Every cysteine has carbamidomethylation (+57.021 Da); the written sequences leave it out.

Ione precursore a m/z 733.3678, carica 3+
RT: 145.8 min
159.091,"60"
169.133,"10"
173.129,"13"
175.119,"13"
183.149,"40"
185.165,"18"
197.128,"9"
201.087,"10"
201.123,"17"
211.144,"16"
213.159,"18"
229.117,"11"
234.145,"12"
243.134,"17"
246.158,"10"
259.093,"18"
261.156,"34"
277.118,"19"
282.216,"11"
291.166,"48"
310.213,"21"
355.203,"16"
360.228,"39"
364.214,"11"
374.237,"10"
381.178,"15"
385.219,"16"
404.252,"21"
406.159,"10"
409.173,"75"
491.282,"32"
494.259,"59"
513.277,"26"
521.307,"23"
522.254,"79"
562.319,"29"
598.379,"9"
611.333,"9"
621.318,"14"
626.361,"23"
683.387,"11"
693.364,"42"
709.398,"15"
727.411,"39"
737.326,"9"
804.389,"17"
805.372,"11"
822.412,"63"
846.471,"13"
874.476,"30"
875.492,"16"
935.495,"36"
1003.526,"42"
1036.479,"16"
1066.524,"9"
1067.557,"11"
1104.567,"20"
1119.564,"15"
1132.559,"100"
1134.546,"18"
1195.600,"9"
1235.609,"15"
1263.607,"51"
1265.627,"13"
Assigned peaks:
234.145,y2 +SK
291.166,y3 +G
404.252,y4 +L
491.282,y5 +S
562.319,y6 +A
693.364,y7 +M
822.412,y8 +E
935.495,y9 +L
1066.524,y10 +M
385.219,b3 +RLD
513.277,b4 +Q
626.361,b5 +I
727.411,b6 +T
364.214,b6^2+
874.476,b7 +F
1003.526,b8 +E
1132.559,b9 +E
1263.607,b10 +M
804.389,y8-H2O
805.372,y8-NH3
709.398,b6-H2O
355.203,b6-H2O^2+
1104.567,a9
1235.609,a10
173.129,internal SL-CO
201.123,internal SL
229.117,internal LD
243.134,internal LE
259.093,internal EE
277.118,internal FE
406.159,internal FEE
Likeliest peptide: RLDQITFEEMLEMASLGSK
Estimated confidence: very high, 99%
Mods: none
Elemental formula: C94H156N24O32S2
Calculated mass: 2197.0759 Da
Share of listed intensity explained: 53%
Bonds covered: 15 of 18

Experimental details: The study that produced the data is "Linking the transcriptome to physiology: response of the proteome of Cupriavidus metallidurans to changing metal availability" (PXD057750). This one is from Cupriavidus metallidurans CH34. Sample details: medium: Tris-buffered mineral salt medium with sodium gluconate. Enzymatic digestion was performed using trypsin. Instrument = Orbitrap Exploris 480; fragmentation = HCD.